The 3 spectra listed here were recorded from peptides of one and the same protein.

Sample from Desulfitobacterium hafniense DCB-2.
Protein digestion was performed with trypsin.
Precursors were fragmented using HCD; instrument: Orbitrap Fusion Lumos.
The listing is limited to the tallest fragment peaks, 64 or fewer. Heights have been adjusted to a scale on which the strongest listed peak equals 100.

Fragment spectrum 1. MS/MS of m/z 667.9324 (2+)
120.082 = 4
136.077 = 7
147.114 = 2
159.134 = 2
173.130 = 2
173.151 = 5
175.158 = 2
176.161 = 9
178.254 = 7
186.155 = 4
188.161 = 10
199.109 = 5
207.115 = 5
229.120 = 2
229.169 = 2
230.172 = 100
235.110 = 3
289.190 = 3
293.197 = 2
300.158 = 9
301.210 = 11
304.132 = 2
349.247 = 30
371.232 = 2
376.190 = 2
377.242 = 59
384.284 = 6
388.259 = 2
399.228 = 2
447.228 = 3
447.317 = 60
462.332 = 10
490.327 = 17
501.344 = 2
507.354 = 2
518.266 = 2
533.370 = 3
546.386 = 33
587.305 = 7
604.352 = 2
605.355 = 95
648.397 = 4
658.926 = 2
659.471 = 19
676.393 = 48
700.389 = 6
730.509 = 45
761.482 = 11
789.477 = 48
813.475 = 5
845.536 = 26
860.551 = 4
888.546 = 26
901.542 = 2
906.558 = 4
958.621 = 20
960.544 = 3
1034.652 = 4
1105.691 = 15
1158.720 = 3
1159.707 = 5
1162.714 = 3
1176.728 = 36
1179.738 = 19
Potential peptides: {"[TMT6plex]-FIDALVK[TMT6plex]A": "very high, 99%"}
Assignments: 230.172 whole tag; 605.355 b3; 447.317 y2; 377.242 b1; 676.393 b4; 789.477 b5; 730.509 y5; 546.386 y3; 349.247 a1; 845.536 y6; 888.546 b6; 958.621 y7; 659.471 y4; 490.327 b2; 761.482 a5; 462.332 a2; 300.158 int IDA; 648.397 a4; 120.082 imm. F; 860.551 a6; 399.228 int DALV; 229.120 int ID; 658.926 parent-H2O 2+

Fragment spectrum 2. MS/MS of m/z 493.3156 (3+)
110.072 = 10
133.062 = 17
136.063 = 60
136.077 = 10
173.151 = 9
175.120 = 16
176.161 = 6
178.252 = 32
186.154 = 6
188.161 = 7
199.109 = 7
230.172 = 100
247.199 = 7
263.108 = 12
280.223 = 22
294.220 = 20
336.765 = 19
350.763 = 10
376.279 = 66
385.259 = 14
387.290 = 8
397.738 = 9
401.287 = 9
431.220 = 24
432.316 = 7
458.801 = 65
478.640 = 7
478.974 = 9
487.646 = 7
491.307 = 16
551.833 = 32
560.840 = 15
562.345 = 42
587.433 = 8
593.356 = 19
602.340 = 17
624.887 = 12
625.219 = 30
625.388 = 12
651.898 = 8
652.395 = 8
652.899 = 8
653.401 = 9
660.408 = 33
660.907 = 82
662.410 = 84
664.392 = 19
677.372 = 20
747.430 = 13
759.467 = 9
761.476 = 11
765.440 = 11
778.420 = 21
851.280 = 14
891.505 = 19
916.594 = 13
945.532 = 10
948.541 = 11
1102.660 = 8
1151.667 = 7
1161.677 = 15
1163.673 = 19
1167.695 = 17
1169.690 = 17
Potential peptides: {"[TMT6plex]-K[TMT6plex]LTDADK[TMT6plex]": "very high, 99%"}
Assignments: 230.172 whole tag; 376.279 y1; 458.801 b4 2+; 562.345 y3; 551.833 b6 2+; 778.420 y5; 677.372 y4; 294.220 b1 2+; 891.505 y6; 491.307 y2; 916.594 b4; 350.763 b2 2+; 401.287 b3 2+; 587.433 b1; 1102.660 b6

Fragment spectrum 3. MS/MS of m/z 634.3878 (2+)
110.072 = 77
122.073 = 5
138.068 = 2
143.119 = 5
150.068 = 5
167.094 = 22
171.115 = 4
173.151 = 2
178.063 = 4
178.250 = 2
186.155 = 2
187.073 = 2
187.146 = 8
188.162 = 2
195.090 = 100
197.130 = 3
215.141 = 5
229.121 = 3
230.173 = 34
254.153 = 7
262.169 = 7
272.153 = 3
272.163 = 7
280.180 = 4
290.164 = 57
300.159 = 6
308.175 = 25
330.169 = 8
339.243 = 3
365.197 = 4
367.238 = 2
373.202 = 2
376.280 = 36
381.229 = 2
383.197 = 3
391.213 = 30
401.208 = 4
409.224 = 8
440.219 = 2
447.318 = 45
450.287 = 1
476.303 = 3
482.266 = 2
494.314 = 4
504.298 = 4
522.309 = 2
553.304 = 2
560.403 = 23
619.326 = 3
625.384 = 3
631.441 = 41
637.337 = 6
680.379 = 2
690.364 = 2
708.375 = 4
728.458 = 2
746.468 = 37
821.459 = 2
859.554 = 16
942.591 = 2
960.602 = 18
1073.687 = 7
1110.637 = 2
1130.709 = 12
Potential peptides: {"HGLTIDALAK[TMT6plex]": "very high, 99%"}
Assignments: 195.090 b2; 110.072 imm. H; 290.164 b3-H2O; 447.318 y2; 631.441 y4; 746.468 y5; 376.280 y1; 230.173 whole tag; 391.213 b4-H2O; 308.175 b3; 560.403 y3; 167.094 a2; 960.602 y7; 859.554 y6; 1130.709 y9; 409.224 b4; 330.169 int TID; 187.146 int LT-CO; 1073.687 y8; 272.163 int GLT; 254.153 int GLT-H2O; 637.337 b6; 300.159 int IDA; 143.119 int GL-CO; 215.141 int LT; 280.180 a3; 401.208 int TIDA; 504.298 b5-H2O; 708.375 b7; 171.115 int GL; 494.314 a5; 229.121 int ID; 619.326 b6-H2O; 625.384 parent-H2O 2+; 197.130 int LT-H2O; 680.379 a7; 522.309 b5; 381.229 a4; 690.364 b7-H2O; 942.591 y7-H2O; 821.459 b8; 728.458 y5-H2O; 187.073 int DA

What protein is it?
Peptidoglycan-binding LysM (Dhaf_2242, B8FSR2).

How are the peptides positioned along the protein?
HGLTIDALAK (85-94), KLTDADK (281-287), FIDALVKA (319-326).

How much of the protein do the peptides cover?
Covered: 25 of 334 residues = 7%.